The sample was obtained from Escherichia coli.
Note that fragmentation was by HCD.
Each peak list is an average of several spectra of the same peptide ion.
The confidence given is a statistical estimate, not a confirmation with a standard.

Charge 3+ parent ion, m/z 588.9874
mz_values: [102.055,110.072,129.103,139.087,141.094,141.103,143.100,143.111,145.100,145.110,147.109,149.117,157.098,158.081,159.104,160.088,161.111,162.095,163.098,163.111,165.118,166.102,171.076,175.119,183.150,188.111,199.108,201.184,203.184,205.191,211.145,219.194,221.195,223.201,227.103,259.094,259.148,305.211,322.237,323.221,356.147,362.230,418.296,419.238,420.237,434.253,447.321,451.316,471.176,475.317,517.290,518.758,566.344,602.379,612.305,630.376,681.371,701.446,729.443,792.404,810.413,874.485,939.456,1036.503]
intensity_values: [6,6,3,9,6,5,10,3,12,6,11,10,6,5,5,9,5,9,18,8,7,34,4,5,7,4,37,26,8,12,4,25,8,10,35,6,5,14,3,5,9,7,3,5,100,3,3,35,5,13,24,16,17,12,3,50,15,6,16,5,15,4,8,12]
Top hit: (+304.21)-DPLVPEEN(+0.98)DK(+304.21)
ID confidence: 0.99
Mods: an iTRAQ 8-plex tag on the N-terminus, deamidation on N8 and an iTRAQ 8-plex tag on K10 | Chemical formula: C63[13C]14H125N17[15N]2O27 | Backbone bonds with an ion: 9 of 9 | Protein: DNA-directed RNA polymerase subunit omega (rpoZ, P0A800) | Position in protein: 36-45 | Organism: Escherichia coli
Ion assignments:
102.055 → imm E
183.150 → int(PL-28)
199.108 → int(PE-28)
211.145 → int(PL)
227.103 → int(PE)
259.094 → int(EE)
305.211 → whole tag
356.147 → int(PEE)
420.237 → b1
451.316 → y1
471.176 → int(PEEN(+0.98))
517.290 → b2
518.758 → y6^2
566.344 → y2
602.379 → a3
630.376 → b3
681.371 → y3
701.446 → a4
729.443 → b4
792.404 → y4-18
810.413 → y4
939.456 → y5
1036.503 → y6